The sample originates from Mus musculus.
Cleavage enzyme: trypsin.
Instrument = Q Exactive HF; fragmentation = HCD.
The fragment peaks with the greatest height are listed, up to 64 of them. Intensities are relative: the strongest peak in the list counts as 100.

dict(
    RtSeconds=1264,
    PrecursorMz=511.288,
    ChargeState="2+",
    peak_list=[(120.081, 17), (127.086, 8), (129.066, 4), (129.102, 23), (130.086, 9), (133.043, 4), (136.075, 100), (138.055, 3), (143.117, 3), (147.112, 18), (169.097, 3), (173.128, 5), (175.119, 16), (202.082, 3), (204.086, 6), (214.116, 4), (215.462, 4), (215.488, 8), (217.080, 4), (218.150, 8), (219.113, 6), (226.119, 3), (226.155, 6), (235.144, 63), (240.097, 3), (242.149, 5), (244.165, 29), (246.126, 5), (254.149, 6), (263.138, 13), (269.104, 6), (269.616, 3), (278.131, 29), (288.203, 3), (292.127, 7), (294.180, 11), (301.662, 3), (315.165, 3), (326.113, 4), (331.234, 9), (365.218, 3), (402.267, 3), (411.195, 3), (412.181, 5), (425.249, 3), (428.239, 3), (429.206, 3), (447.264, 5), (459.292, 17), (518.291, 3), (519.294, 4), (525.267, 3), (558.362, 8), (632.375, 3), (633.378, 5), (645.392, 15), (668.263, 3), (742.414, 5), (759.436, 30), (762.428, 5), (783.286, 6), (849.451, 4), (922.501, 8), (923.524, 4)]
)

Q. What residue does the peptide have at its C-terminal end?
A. Lysine, K.

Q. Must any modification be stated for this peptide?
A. No modification to report.

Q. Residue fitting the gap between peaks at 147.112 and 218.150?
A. Subtraction gives 71.038, which matches the residue mass of alanine (A) (71.037).

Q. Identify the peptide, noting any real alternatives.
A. {"VYNSVGALAK": 0.99}

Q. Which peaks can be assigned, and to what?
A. 129.066 [int(GA)]; 129.102 [y1-H2O]; 130.086 [y1-NH3]; 136.075 [Y immonium]; 147.112 [y1]; 202.082 [int(NS)]; 218.150 [y2]; 235.144 [a2]; 242.149 [int(GAL)]; 263.138 [b2]; 315.165 [int(SVGA)]; 331.234 [y3]; 402.267 [y4]; 459.292 [y5]; 558.362 [y6]; 645.392 [y7]; 742.414 [y8-NH3]; 759.436 [y8]; 922.501 [y9]

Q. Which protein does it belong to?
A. Myosin-4 (Myh4, Q5SX39), residues 423 to 432 (not unique: other genes encoding it, 1).

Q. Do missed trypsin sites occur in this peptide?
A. The peptide contains none.

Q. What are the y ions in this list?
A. y1, y2, y3, y4, y5, y6, y7, y8 and y9.

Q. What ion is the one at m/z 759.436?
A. The signal at m/z 759.436 is annotated y8: the last 8 residues (NSVGALAK), charge 1+.